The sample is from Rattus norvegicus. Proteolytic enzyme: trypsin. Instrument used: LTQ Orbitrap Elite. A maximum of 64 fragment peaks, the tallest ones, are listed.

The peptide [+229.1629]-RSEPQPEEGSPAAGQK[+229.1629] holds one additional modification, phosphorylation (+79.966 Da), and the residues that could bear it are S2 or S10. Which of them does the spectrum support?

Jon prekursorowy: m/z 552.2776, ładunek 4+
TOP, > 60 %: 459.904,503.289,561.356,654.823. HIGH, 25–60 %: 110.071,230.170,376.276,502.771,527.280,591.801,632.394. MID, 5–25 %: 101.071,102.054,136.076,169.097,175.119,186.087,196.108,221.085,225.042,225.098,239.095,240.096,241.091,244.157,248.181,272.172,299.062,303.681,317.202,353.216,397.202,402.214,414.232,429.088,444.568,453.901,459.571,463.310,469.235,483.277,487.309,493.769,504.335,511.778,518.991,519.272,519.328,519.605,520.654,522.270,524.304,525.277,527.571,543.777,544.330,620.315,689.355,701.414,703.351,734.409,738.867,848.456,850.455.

Localized to S10: [+229.1629]-RSEPQPEEGS[+79.9663]PAAGQK[+229.1629]. What is seen for b5^2 at 414.232, b7^2 at 527.280 and b8^2 at 591.801 fits S10 and does not fit S2.

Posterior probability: 98%
Marked peaks: immonium Q at 101.071, immonium E at 102.054, cleaved tag at 230.170, y2-17^2 at 244.157, y1 at 376.276, b5^2 at 414.232, y2-17 at 487.309, y2 at 504.335, b7^2 at 527.280, y3-17 at 544.330, y3 at 561.356, b8^2 at 591.801, b9^2 at 620.315, y4 at 632.394, b10-98^2 at 654.823, b11-98^2 at 703.351, b12-98^2 at 738.867